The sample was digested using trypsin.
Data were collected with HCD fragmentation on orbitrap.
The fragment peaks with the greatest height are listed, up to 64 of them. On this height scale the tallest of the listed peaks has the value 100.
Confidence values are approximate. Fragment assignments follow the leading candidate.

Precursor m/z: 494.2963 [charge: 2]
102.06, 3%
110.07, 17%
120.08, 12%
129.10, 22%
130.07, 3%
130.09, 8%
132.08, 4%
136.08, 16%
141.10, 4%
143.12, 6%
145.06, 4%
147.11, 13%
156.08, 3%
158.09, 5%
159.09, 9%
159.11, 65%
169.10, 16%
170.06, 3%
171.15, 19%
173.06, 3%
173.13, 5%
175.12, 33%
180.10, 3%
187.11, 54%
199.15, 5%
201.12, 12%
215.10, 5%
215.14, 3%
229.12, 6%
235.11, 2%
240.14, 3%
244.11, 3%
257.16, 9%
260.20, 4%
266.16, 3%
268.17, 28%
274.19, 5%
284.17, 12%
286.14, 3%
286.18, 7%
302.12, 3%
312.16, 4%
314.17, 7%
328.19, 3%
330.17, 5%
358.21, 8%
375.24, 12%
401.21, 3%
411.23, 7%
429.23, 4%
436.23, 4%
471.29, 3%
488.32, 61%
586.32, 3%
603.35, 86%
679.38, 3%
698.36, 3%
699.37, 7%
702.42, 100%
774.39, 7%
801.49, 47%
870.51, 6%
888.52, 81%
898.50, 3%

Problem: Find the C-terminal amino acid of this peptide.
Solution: Arginine (R)

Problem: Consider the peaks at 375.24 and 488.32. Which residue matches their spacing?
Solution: The gap equals 113.08 and corresponds to leucine or isoleucine (L/I), which has a residue mass of 113.08.

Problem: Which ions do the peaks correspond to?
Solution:
- 102.06: imm(E)
- 158.09: y1-NH3
- 159.11: a2
- 169.10: b2-H2O
- 173.13: internal IS-CO
- 175.12: y1
- 187.11: b2
- 201.12: internal IS
- 314.17: internal EAI
- 358.21: y3-NH3
- 375.24: y3
- 401.21: internal SEAI
- 471.29: y4-NH3
- 488.32: y4
- 801.49: y7
- 870.51: y8-H2O
- 888.52: y8

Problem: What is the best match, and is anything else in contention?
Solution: VSEAIISIR (highly likely)

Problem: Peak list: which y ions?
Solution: y1, y3, y4, y7 and y8.

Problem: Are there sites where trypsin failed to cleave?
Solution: No missed cleavages.

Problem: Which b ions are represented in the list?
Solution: b2.